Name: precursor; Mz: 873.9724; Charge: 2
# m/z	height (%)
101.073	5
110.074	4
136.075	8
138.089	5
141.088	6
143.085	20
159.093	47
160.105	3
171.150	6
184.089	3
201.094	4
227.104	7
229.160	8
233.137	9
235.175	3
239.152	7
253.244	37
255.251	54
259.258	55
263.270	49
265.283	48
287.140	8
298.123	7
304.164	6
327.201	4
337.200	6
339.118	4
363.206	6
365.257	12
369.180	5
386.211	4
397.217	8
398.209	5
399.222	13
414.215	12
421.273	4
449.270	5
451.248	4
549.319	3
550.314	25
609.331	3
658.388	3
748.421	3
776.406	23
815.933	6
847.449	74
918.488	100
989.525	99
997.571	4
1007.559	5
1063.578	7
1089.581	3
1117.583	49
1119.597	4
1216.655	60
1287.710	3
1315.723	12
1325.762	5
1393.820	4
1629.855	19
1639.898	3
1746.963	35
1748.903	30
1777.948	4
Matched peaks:
- 304.164: y_2 +WV
- 449.270: b_2 +(+304.21)-GS
- 550.314: b_3 +T
- 776.406: b_5 +PE
- 847.449: b_6 +A
- 918.488: b_7 +A
- 989.525: b_8 +A
- 1117.583: b_9 +Q
- 1216.655: b_10 +V
- 1315.723: b_11 +V
- 1629.855: b_13 +QW
- 414.215: y_3-H2O
- 421.273: a_2
- 748.421: a_5
- 1089.581: a_9
- 227.104: PE internal
- 327.201: QVV internal
- 369.180: PEAA internal
- 159.093: imm. W
Putative peptide: (+304.21)-GSTPEAAAQVVQWV
Confidence: 99%
Alternatives: none
PTMs: a TMTpro tag on the N-terminus
Formula: C72[13C]7H124N18[15N]2O24
Theoretical neutral mass: 1745.9273 Da
Intensity explained: 51%
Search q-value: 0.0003
Measured neutral mass: 1745.930 Da
Cleavage: one end was not made by the enzyme
Residues whose order the peaks leave open: G1-S2, P4-E5

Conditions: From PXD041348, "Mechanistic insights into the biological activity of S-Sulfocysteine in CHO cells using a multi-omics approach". The specimen is from Cricetulus griseus. Proteins were proteolysed with trypsin. The spectra were recorded on timsTOF Pro.